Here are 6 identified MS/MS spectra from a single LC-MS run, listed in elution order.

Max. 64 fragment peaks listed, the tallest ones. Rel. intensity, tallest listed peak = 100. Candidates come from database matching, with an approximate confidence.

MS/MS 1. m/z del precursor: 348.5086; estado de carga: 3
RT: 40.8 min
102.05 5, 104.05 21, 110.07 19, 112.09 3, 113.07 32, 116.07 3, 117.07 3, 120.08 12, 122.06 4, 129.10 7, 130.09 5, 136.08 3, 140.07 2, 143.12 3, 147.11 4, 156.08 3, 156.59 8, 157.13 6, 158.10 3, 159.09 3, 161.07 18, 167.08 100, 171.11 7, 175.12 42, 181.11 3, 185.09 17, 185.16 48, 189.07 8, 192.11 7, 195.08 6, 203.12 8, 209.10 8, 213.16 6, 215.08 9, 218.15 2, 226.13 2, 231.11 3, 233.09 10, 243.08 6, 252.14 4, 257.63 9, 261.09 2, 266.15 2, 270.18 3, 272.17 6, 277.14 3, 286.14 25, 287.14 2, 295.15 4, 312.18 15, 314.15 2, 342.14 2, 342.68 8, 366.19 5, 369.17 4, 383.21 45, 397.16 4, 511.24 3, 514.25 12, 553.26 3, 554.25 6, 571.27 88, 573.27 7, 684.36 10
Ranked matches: {"EMVIGMAHR": "99%"}
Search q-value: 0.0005
Ion assignments: y5 571.27, int(VI-CO) 185.16, y3 383.21, y1 175.12, y5²⁺ 286.14, imm. M 104.05, imm. H 110.07, int(GM-CO) 161.07, y2 312.18, y4 514.25, y6 684.36, a2 233.09, y4²⁺ 257.63, int(AH) 209.10, y6²⁺ 342.68, y2²⁺ 156.59, int(GM) 189.07, int(MV-CO) 203.12, int(IG) 171.11, y3²⁺ 192.11, int(VI) 213.16, y5-NH3 554.25, b2-H2O 243.08, y3-NH3 366.19, a1 102.05, y2-NH3 295.15, int(GMAH) 397.16, int(VIG) 270.18, imm. R-NH3 112.09, int(AH-CO) 181.11, int(IG-CO) 143.12, int(MV) 231.11, b2 261.09, b3-H2O 342.14

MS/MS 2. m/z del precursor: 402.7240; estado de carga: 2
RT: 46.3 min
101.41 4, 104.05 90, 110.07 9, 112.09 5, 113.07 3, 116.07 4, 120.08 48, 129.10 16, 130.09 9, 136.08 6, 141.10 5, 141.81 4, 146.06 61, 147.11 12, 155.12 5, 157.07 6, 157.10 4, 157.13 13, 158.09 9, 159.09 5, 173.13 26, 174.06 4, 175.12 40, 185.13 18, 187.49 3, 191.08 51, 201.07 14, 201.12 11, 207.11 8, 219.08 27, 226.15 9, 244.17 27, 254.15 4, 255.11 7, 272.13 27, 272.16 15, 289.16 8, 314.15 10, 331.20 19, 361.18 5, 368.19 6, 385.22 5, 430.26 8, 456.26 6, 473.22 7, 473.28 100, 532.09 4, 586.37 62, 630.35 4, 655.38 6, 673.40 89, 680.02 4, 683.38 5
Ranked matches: {"MSIALNR": "98%"}
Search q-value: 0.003
Ion assignments: y4 473.28, imm. M 104.05, y6 673.40, y5 586.37, a2 191.08, y1 175.12, y2-NH3 272.13, b2 219.08, int(SI-CO) 173.13, int(IA) 185.13, int(SIA) 272.16, b2-H2O 201.07, int(IA-CO) 157.13, int(SI) 201.12, b3-H2O 314.15, y1-NH3 158.09, y2 289.16, y4-NH3 456.26, y6-H2O 655.38, imm. R-NH3 112.09, y3-NH3 385.22, int(SIA-H2O) 254.15

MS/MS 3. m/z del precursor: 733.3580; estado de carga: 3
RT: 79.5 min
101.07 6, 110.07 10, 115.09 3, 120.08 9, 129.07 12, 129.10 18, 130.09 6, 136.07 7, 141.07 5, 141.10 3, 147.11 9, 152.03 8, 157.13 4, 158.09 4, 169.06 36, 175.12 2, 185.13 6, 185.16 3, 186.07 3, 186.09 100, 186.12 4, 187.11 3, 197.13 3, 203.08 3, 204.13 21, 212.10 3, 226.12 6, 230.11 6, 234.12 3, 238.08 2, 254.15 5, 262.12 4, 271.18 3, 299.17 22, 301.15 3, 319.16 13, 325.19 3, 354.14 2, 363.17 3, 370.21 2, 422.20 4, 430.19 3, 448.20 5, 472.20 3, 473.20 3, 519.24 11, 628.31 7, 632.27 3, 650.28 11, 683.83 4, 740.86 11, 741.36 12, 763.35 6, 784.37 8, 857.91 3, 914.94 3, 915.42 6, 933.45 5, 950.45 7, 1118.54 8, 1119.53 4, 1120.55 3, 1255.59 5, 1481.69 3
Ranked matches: {"GQIANFSPQHGQGIIMAEDGK": "99%"}
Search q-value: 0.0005
Ion assignments: b2 186.09, b2-NH3 169.06, b3 299.17, y2 204.13, y1-H2O 129.10, y3 319.16, y14²⁺+i 741.36, y6 650.28, y14²⁺ 740.86, y5 519.24, imm. H 110.07, imm. F 120.08, y1 147.11, y11 1118.54, y15²⁺ 784.37, y12²⁺ 628.31, y18²⁺ 950.45, int(PQ) 226.12, int(IA) 185.13, imm. Q 101.07, y7 763.35, y1-NH3 130.09, y12 1255.59, y4 448.20, y2-H2O 186.12, int(IA-CO) 157.13, y13-NH3²⁺ 683.83, b11-H2O 1119.53, int(NF) 262.12, a2 158.09, int(NF-CO) 234.12, y4-H2O 430.19, y2-NH3 187.11, y17²⁺ 914.94, int(MA) 203.08, y16²⁺ 857.91, y6-H2O 632.27, y3-H2O 301.15, a3 271.18, int(PQH) 363.17, b4 370.21

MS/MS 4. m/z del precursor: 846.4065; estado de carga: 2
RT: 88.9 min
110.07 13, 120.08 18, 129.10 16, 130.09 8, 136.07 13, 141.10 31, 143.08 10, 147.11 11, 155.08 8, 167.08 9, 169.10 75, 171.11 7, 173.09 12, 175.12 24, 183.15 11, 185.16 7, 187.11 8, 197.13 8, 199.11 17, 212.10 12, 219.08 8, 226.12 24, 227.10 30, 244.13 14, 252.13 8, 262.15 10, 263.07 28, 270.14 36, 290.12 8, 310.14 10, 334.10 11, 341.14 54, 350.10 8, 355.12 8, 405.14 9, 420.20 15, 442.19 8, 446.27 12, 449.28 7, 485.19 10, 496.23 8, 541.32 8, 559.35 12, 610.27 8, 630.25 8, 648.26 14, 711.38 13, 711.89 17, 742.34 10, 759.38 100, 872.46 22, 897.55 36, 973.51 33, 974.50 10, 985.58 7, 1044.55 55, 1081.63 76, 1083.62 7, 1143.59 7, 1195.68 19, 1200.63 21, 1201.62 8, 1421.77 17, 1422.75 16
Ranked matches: {"AAM(+15.99)DSGVATLPIENMR": "99%"}
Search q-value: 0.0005
Ion assignments: y6 759.38, y9 1044.55, b4-CH4SO 341.14, y8 973.51, y1 175.12, b3-CH4SO 226.12, y7 872.46, y11 1200.63, y3 420.20, b7 648.26, int(SGV) 244.13, int(AM(+15.99)D) 334.10, b2 143.08, b6-CH4SO 485.19, y6-NH3 742.34, b4 405.14, int(M(+15.99)DS) 350.10, b7-H2O 630.25, b3 290.12

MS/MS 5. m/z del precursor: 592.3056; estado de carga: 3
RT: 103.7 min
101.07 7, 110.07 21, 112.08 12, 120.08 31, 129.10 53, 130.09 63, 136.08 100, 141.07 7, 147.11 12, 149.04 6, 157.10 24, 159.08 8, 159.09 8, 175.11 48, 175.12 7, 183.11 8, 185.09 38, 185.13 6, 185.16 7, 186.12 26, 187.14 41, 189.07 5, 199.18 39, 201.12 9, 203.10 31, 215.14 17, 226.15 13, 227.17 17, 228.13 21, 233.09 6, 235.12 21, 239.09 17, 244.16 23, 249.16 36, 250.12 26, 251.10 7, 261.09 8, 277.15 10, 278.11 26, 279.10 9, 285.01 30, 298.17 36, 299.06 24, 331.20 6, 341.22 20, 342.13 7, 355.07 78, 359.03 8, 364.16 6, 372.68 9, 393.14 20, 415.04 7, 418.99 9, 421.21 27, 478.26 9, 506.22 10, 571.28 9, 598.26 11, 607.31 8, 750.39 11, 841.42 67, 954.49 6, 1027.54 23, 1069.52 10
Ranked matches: {"TTLLNYDIPHEFSPK": "99%"}
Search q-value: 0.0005
Ion assignments: imm. Y 136.08, y7 841.42, y1-NH3 130.09, y1-H2O 129.10, a2 175.11, int(TL-CO) 187.14, int(LL-CO) 199.18, b2-H2O 185.09, b3-H2O 298.17, b2 203.10, imm. F 120.08, y7²⁺ 421.21, int(NY) 278.11, int(NY-CO) 250.12, y3-H2O²⁺ 157.10, y2 244.16, int(LN) 228.13, int(PH) 235.12, imm. H 110.07, int(NYD) 393.14, int(LLN) 341.22, int(LL) 227.17, int(TL) 215.14, y2-H2O 226.15, y1 147.11, int(PHEFS) 598.26, y9 1069.52, int(LNYD) 506.22, y6²⁺ 372.68, y4 478.26, int(YD) 279.10, y5 607.31, int(YD-CO) 251.10, y8 954.49, y3 331.20, int(PHE) 364.16

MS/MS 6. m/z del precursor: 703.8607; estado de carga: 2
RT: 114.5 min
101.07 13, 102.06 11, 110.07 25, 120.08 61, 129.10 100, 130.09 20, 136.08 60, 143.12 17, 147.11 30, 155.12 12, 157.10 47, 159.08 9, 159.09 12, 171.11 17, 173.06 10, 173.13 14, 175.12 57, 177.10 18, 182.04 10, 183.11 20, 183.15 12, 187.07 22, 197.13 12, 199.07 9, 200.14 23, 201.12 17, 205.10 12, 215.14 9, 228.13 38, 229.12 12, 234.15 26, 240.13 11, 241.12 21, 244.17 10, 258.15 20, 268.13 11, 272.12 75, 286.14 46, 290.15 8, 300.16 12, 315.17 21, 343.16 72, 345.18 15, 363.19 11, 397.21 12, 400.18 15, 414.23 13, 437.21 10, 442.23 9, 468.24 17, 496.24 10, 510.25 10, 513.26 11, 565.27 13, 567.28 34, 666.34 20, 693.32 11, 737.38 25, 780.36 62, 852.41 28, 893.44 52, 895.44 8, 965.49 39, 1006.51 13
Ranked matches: {"GVDAVIDAVGFESK": "99%"}
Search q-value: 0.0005
Ion assignments: a2 129.10, b3 272.12, b4 343.16, imm. F 120.08, b2 157.10, int(VDA) 286.14, y9 965.49, int(AVG) 228.13, y5 567.28, y1 147.11, y8 852.41, y2 234.15, y7 737.38, int(DA) 187.07, a4 315.17, y6 666.34, y1-NH3 130.09, int(GF-CO) 177.10, int(AV-CO) 143.12, int(AV) 171.11, int(ID-CO) 201.12, y3-H2O 345.18, a5 414.23, int(GF) 205.10, int(ID) 229.12, int(IDA) 300.16, imm. E 102.06, y3 363.19, y4 510.25, int(DA-CO) 159.08, b5 442.23

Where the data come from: Cleavage enzyme: trypsin. MS/MS on Q Exactive, fragmentation by HCD.